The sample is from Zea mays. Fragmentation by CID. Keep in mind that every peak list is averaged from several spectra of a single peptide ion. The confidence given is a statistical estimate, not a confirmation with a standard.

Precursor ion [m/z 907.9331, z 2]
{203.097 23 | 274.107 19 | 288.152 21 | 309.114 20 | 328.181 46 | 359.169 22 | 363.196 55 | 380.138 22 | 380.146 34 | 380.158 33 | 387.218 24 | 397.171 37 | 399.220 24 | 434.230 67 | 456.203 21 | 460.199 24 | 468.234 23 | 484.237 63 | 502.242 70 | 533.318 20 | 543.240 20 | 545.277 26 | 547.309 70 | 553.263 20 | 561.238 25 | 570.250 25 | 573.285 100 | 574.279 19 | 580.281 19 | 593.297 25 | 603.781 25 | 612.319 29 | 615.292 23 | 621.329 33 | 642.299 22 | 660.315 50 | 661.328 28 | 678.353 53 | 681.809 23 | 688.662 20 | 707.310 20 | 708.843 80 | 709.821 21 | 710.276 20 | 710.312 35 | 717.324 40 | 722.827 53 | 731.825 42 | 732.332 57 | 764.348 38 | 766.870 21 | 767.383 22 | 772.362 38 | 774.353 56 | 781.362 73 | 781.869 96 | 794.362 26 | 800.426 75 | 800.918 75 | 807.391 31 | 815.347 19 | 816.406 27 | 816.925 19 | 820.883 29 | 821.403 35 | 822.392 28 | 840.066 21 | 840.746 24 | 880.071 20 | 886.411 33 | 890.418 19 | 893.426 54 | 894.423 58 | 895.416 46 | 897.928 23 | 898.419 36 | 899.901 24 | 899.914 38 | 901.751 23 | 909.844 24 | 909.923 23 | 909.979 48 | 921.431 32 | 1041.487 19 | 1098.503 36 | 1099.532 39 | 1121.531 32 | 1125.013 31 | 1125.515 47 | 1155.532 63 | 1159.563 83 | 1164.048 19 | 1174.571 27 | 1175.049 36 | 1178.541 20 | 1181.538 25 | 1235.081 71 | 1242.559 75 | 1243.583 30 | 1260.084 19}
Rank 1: SSLVDASGGFSEMLASTR, 0.99
PTMs: none; Formula: C75H123N21O29S; Calculated monoisotopic mass: 1813.8516 Da; Explained intensity: 36%; Residues the ladder does not order: S16-R18
Peak assignments: 288.152 b3, 328.181 internal-LVD, 363.196 y3, 387.218 b4, 399.220 internal-LVDA, 434.230 y4, 484.237 b5-H2O, 502.242 b5, 547.309 y5, 573.285 b6, 574.279 b6 M+1, 642.299 b7-H2O, 660.315 b7, 661.328 y6-NH3, 678.353 y6, 717.324 b8, 764.348 y15^2, 774.353 b9, 807.391 y7, 820.883 y16^2, 893.426 a10, 894.423 y8, 895.416 y8 M+1, 921.431 b10, 1041.487 y9, 1098.503 y10, 1155.532 y11, 1242.559 y12, 1243.583 y12 M+1